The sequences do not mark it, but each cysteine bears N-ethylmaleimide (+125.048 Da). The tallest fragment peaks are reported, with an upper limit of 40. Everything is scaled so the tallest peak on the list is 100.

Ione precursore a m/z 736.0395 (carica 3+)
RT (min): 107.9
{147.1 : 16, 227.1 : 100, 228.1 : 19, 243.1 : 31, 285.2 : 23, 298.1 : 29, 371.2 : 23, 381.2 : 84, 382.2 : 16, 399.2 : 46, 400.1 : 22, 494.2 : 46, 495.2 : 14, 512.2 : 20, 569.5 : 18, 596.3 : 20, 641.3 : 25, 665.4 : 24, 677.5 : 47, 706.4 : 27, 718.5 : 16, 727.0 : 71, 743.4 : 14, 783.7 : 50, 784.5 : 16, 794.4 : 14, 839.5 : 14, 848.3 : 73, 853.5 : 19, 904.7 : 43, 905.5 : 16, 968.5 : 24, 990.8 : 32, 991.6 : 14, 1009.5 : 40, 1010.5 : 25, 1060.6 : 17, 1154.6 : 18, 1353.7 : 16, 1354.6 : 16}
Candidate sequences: no confident match
Precursor neutral mass: 2205.097 Da

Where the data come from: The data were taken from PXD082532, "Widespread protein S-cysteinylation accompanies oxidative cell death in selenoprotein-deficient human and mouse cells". Species in the dataset: Homo sapiens and Mus musculus. The digest was prepared with trypsin. Instrument used: Orbitrap Fusion Lumos. Fragmentation used: HCD. Low-resolution MS/MS; allow 0.5 m/z on fragment masses.